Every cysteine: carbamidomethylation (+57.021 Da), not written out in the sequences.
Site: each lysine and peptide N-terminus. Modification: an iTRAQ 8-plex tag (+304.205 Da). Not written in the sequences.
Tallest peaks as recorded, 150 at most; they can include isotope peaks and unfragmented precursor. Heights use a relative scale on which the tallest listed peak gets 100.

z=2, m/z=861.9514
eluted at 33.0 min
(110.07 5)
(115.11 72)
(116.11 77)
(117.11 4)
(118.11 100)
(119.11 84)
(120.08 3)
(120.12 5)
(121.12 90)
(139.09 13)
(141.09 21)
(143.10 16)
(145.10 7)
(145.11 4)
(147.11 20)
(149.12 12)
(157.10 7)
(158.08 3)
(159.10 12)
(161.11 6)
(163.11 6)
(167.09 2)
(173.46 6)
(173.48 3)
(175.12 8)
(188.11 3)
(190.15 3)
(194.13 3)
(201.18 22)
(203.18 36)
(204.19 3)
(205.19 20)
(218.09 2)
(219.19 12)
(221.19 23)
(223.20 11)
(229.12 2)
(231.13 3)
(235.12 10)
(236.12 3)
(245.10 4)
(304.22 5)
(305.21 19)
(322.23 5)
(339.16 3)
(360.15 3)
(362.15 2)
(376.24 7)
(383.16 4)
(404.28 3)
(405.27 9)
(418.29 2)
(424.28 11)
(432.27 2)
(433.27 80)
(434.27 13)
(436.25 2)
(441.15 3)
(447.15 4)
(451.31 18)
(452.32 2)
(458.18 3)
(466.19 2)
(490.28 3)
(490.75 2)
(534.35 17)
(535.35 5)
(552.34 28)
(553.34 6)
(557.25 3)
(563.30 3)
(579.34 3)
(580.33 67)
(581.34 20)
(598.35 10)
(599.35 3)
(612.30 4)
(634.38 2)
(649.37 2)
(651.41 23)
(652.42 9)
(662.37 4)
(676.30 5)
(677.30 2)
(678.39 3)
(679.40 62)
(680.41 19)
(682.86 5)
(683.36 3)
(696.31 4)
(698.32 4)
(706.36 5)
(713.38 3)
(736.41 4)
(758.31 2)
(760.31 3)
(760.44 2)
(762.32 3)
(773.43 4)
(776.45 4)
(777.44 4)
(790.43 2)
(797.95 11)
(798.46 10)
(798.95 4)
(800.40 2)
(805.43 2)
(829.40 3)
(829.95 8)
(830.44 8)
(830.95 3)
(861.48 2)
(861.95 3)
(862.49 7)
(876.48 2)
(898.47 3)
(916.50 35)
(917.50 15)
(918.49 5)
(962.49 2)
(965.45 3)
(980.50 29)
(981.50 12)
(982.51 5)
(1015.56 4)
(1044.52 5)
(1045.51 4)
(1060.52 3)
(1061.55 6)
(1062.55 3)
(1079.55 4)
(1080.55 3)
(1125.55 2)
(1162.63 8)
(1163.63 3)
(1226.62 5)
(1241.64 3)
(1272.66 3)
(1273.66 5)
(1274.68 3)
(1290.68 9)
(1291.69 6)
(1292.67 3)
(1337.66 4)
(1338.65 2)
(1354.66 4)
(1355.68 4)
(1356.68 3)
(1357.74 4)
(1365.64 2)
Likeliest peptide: QFVPM(ox)SDM(ox)K (confidence 99%)
Explained intensity: 57%
Bond coverage: 8 of 8
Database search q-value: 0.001
Precursor neutral mass: 1721.888 Da
Peak labels:
reporter ion 115.11
reporter ion 116.11
reporter ion 117.11
reporter ion 118.11
reporter ion 119.11
reporter ion 120.12
reporter ion 121.12
a1 405.27
b1 433.27
b1 M+1 434.27
internal PM(ox)SD 447.15
y1 451.31
y1 M+1 452.32
y2-CH4SO 534.35
a2 552.34
a2 M+1 553.34
b2-NH3 563.30
b2 580.33
b2 M+1 581.34
y2 598.35
y2 M+1 599.35
a3 651.41
a3 M+1 652.42
b3-NH3 662.37
b3 679.40
b3 M+1 680.41
y3 713.38
y4-CH4SO 736.41
b4 776.45
y4 800.40
precursor-CH4SO^2 829.95
precursor^2 861.95
y6-CH4SO 980.50
y6-CH4SO M+1 981.50
b7-CH4SO 1061.55
b7-CH4SO M+1 1062.55
b7 1125.55

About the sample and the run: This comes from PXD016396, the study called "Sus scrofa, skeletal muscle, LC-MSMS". Sample: Sus scrofa domesticus. Conditions of this sample: run type: fraction series; strain: Duroc x Landrace x Large White crossbred; material: longissimus dorsi skeletal muscle; multiplexed diets: control (1.31% lysine), lysine deficiency (0.83% lysine), lysine rescue, pooled reference; fraction: 12. The peptides result from digestion with trypsin. Precursors were fragmented using HCD; instrument: Orbitrap Fusion.